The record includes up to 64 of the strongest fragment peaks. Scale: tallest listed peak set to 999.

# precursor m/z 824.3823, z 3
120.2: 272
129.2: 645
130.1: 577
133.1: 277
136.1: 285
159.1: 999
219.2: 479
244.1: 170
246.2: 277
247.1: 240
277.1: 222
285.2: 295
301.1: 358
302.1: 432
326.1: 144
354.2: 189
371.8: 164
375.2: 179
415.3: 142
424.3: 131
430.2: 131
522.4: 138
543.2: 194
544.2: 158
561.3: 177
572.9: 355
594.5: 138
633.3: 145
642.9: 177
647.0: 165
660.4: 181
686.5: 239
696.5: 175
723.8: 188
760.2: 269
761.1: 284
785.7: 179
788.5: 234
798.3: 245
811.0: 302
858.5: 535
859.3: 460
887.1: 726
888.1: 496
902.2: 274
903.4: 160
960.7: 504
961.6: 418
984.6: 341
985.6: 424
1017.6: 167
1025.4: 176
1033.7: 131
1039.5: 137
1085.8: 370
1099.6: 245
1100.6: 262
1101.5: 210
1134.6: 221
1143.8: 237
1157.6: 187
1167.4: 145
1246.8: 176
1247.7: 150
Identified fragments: y2 (246.2) | y3 (375.2) | y4 (561.3) | y5 (660.4) | y6 (788.5) | y8 (984.6) | y9 (1099.6) | y10 (1246.8) | y12++ (785.7) | y18++ (1085.8) | b2 (302.1) | b8 (902.2) | b9 (1039.5) | y1-H2O (129.2) | b5-H2O or y4-H2O (543.2) | imm F (120.2) | imm W (159.1) | b8 M+1 (903.4) | y10 M+1 (1247.7)
Peptide: WDSATEPDHWFDPVQVWEVK (prob. 99%)
Modifications: none
Formula: C116H155N27O34
Calculated monoisotopic mass: 2470.1230 Da
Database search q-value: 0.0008
Precursor neutral mass: 2470.125 Da
Order not shown by the fragments: W1-D2, S3-D8, P13-V14, V19-K20

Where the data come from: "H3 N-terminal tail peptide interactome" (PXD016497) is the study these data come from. Sample: Xenopus laevis. Sample conditions: material: egg extract; extract: biotinylated H3.3 N-terminal tail peptide pull-down, streptavidin beads. The proteins had been digested by trypsin. Fragmentation was carried out by HCD, with Orbitrap Fusion as the instrument. MS2 resolution: low (0.5 m/z tolerance).